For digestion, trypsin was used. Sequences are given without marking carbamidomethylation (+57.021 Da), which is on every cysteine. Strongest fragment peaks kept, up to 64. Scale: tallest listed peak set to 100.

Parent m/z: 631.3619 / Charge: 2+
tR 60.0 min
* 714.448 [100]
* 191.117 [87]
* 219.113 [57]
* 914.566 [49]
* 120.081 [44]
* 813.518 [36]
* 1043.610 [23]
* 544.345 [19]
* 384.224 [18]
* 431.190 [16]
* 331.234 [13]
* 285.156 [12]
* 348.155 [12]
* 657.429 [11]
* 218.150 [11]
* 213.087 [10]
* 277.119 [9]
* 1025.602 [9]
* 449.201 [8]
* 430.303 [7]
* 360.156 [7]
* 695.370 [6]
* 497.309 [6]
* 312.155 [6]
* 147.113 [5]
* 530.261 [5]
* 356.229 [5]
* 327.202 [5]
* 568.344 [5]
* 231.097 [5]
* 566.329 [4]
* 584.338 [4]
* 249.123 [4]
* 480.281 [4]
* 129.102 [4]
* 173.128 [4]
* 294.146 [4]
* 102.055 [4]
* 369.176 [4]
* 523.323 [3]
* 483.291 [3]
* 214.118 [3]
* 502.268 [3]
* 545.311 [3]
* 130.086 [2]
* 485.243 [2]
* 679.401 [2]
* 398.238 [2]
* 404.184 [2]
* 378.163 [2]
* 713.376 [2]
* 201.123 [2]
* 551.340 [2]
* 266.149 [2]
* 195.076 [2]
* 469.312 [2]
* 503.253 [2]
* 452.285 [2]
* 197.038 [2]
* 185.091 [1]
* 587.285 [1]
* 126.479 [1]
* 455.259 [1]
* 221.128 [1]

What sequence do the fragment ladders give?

The precursor sits at m/z 631.3619 with charge 2+, so the neutral mass is 1260.709 Da.

y series (read from the C-terminus; start 19.018, water plus a proton):
y1 147.113: +128.095 = K
y2 218.150: +71.037 = A
y3 331.234: +113.084 = L/I
y4 430.303: +99.069 = V
y5 544.345: +114.042 = N
y6 657.429: +113.084 = L/I
y7 714.448: +57.019 = G
y8 813.518: +99.070 = V
y9 914.566: +101.048 = T
y10 1043.610: +129.044 = E
Step from the last y ion to MH+: 218.11 = possibly A + F (order not shown)

The b-ion series, read from the N-terminus, with a start of 1.007 (one proton):
b2 219.113: +218.106 = possibly A + F (order not shown)
b3 348.155: +129.042 = E
b4 449.201: +101.046 = T

These singly charged ions give only part of the sequence: [gap 218.106]ETVGLNVLAK. Leu and Ile weigh the same, so both are written L.

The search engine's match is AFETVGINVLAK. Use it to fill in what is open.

218.106 = AF (calculated 218.106)
The peptide's calculated mass is 1260.708 Da.

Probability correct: 0.99
Matched peaks: 147.11 (y1), 218.15 (y2), 331.23 (y3), 430.30 (y4), 544.35 (y5), 657.43 (y6), 714.45 (y7), 813.52 (y8), 914.57 (y9), 1043.61 (y10), 219.11 (b2), 348.16 (b3), 449.20 (b4), 129.10 (y1-H2O), 130.09 (y1-NH3), 201.12 (y2-NH3), 1025.60 (y10-H2O), 431.19 (b4-H2O), 530.26 (b5-H2O), 587.29 (b6-H2O), 191.12 (a2), 213.09 (int ET-H2O), 214.12 (int NV), 231.10 (int ET), 249.12 (int FE-CO), 277.12 (int FE), 285.16 (int GIN), 327.20 (int INV), 360.16 (int FET-H2O), 378.16 (int FET), 384.22 (int VGIN), 398.24 (int NVLA), 102.06 (Imm-E), 120.08 (Imm-F)